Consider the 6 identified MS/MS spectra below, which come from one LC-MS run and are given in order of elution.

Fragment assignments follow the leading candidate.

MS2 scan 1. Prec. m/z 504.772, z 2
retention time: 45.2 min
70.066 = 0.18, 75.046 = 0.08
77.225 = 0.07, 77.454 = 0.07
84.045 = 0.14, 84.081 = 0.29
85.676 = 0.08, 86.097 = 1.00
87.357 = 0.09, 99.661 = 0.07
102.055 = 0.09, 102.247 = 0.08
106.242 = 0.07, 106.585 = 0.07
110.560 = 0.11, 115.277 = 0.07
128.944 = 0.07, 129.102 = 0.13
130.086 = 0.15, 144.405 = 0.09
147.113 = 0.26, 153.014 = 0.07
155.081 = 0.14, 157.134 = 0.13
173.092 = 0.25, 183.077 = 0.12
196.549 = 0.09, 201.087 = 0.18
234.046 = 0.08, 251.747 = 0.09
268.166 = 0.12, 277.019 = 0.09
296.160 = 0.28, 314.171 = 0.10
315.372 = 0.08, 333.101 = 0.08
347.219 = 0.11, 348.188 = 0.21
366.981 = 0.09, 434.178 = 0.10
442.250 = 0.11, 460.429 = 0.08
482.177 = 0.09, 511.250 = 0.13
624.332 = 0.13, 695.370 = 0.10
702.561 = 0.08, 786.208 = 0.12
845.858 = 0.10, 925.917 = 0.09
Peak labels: Imm-L/I (86.097); Imm-K-NH3 (84.081); b3-H2O (296.160); y1 (147.113); a2 (173.092); y3 (348.188); b2 (201.087); y1-NH3 (130.086); Imm-E-H2O (84.045); y5 (624.332); y4 (511.250); y1-H2O (129.102); b2-H2O (183.077); y6 (695.370); b3 (314.171); a1 (102.055)
Possible identities:
  EALALYNSK [confident]
Chemical formula: C45H73N11O15
Bonds covered: 6 of 8

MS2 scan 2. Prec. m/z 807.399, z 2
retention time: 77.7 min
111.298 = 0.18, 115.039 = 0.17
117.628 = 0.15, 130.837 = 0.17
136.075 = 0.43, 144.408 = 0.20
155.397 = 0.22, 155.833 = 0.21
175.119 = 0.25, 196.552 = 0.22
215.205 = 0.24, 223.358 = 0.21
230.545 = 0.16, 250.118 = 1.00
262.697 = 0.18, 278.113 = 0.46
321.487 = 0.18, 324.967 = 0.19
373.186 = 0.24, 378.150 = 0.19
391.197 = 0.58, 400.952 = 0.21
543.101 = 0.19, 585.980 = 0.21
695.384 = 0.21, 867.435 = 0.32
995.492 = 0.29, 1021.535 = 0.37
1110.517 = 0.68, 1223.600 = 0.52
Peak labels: a2 (250.118); y10 (1110.517); b3 (391.197); y11 (1223.600); b2 (278.113); Imm-Y (136.075); y8 (867.435); y9 (995.492); y1 (175.119); b3-H2O (373.186)
Possible identities:
  NYILDQTNVYGSAR [probable]
Chemical formula: C70H108N20O24
Bonds covered: 6 of 13

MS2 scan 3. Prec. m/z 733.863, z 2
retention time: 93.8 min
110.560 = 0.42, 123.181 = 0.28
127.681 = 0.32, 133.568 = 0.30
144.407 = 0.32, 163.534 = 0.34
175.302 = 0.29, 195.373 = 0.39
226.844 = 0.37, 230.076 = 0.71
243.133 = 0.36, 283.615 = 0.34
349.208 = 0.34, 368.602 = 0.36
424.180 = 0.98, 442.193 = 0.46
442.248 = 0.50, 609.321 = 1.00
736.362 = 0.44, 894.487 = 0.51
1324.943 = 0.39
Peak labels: y5 (609.321); b5-H2O (424.180); y8 (894.487); b5 (442.193); y3 (349.208)
Possible identities:
  [Gln->pyro-Glu]-QASATMTALPYTTK [probable]
Chemical formula: C64H103N15O22S
Bonds covered: 4 of 13

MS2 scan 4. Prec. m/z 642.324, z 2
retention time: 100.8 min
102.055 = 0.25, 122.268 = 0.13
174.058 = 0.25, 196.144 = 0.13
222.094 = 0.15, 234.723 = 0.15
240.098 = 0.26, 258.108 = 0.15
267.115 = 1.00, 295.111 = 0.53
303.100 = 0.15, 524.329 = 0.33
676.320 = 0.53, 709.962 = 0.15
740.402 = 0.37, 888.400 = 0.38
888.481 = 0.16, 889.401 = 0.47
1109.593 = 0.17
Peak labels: y6 (740.402); y4 (524.329); Imm-E (102.055); b1 (174.058); b2 (303.100)
Possible identities:
  [Acetyl]-MEQITDHLVR [probable]
Chemical formula: C54H90N16O18S
Bonds covered: 4 of 9

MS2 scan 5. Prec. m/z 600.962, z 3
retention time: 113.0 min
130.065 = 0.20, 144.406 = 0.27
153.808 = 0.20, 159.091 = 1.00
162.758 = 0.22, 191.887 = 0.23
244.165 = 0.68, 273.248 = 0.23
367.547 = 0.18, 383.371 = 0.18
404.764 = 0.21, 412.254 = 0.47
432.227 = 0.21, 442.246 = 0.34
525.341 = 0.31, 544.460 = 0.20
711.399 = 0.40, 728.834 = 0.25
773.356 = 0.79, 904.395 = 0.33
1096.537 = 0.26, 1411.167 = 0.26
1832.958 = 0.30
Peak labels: Imm-W (159.091); b6 (773.356); y2 (244.165); y4 (412.254); y7 (711.399); b7 (904.395); y5 (525.341)
Possible identities:
  TREAWEMWADIPAPK [probable]
Chemical formula: C82H121N21O23S
Bonds covered: 6 of 14

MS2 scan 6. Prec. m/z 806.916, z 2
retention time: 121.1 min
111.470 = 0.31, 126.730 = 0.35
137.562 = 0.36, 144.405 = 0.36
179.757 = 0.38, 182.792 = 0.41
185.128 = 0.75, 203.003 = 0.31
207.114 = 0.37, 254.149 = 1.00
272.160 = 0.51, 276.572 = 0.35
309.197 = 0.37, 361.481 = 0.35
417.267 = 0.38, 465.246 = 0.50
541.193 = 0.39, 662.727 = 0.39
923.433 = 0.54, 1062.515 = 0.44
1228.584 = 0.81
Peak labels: b3-H2O (254.149); y11 (1228.584); b2 (185.128); y8 (923.433); b3 (272.160); y4 (465.246)
Possible identities:
  LASITGFSEELGNFK [probable]
Chemical formula: C73H113N17O24
Bonds covered: 5 of 14

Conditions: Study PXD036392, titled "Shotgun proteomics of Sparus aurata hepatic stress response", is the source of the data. The sample was sourced from Sparus aurata. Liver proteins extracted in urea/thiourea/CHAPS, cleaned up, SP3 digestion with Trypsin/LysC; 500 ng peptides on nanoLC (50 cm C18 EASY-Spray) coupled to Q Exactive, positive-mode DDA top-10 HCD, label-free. Conditions of this sample: material: liver; trial: hypoxia; time: 48 h. Proteins were digested with trypsin. The data come from Q Exactive.